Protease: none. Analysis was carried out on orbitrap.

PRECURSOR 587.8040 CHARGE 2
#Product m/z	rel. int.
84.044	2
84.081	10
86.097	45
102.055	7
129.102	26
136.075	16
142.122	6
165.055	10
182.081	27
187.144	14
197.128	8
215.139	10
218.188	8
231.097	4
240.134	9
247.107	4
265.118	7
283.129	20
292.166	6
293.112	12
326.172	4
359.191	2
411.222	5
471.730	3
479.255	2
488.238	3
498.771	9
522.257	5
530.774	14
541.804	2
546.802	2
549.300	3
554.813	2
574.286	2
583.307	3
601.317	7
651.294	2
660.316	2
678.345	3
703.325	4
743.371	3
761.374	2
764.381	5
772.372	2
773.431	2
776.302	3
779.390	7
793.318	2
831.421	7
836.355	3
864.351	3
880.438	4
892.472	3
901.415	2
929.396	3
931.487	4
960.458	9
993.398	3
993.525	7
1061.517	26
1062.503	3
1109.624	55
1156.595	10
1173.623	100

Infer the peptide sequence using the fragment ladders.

For the precursor at m/z 587.8040 in charge state 2+, the neutral mass is 1173.593 Da.

y ladder from the C-terminus, baseline water + proton = 19.018:
y1 182.081: +163.063 = Y
y2 283.129: +101.048 = T
y3 411.222: +128.093 = K
y4 574.286: +163.064 = Y
y5 703.325: +129.039 = E
y6 831.421: +128.096 = K
y7 960.458: +129.037 = E
y8 1061.517: +101.059 = T
Remainder from the last y ion to MH+: 113.08 = L/I

The b series goes from the N-terminus, and its starting value is a proton (1.007):
b2 215.139: +214.132 = a gap that may be L/I + T (this step gives no order)
b(n) 601.317: +386.178 = a stretch that the mass alone does not identify
b(n) 764.381: +163.064 = Y
b(n) 892.472: +128.091 = K
b(n) 993.525: +101.053 = T
From the final b ion to the whole peptide (MH+ minus water): 163.07 = Y

This spectrum was matched to ITEKEYKTY, which has a computed mass of 1173.592 Da. These steps cannot tell L from I.

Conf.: almost certain, 99%
Ion assignments:
mz,ion
84.044,Imm-E-H2O
84.081,Imm-K-NH3
86.097,Imm-L/I
102.055,Imm-E
136.075,Imm-Y
182.081,y1
187.144,a2
197.128,b2-H2O
215.139,b2
265.118,y2-H2O
283.129,y2
326.172,b3-H2O
359.191,int TEK
411.222,y3
471.730,y7-H2O++
522.257,y8-H2O++
549.300,int KEYK
574.286,y4
583.307,b5-H2O
601.317,b5
703.325,y5
764.381,b6
831.421,y6
892.472,b7
960.458,y7
993.525,b8
1061.517,y8